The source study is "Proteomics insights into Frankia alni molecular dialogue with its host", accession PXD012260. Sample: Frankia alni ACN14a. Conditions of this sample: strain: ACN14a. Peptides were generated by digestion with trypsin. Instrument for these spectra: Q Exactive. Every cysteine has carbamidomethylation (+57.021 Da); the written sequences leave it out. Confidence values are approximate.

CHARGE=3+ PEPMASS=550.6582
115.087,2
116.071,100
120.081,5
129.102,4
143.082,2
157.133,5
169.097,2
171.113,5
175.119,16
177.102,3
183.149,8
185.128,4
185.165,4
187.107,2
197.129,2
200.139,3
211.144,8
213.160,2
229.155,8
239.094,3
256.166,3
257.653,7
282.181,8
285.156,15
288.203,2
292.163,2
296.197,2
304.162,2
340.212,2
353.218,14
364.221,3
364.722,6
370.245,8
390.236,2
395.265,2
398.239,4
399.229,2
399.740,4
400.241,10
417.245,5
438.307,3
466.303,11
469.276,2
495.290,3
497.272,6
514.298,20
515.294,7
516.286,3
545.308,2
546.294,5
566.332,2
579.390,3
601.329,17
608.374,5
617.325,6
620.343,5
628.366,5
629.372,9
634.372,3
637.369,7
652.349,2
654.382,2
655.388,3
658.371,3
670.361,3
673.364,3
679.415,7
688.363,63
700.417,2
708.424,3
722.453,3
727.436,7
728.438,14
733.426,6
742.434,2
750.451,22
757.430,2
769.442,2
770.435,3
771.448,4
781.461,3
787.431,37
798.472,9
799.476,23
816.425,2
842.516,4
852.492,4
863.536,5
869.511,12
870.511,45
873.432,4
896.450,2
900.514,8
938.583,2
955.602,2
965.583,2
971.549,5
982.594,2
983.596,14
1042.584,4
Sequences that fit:
1) LGNIPLAAIVSSPLER | 99%
Formula: C74H128N20O22
Explained intensity: 41%
Observed mass: 1648.953 Da
Order not shown by the fragments: L1-G2
Ions assigned:
  171.113 b2
  175.119 y1
  256.166 internal LAA
  257.653 y4^2
  282.181 internal PLA
  285.156 b3
  292.163 y5-18^2
  304.162 y2
  353.218 internal PLAA
  370.245 a4
  395.265 internal IPLA
  398.239 b4
  417.245 y3
  466.303 internal PLAAI
  495.290 b5
  497.272 y4-17
  514.298 y4
  601.329 y5
  608.374 b6
  679.415 b7
  688.363 y6
  722.453 a8
  733.426 b8-17
  750.451 b8
  787.431 y7
  863.536 b9
  900.514 y8
  971.549 y9
  1042.584 y10
Looks chimeric with: KSLADIVAALP (2+, m/z 549.33): y1 116.071, y2 229.155, b6 628.366, b7 727.436, y8 769.442, b8 798.472, b9 869.511, b10 982.594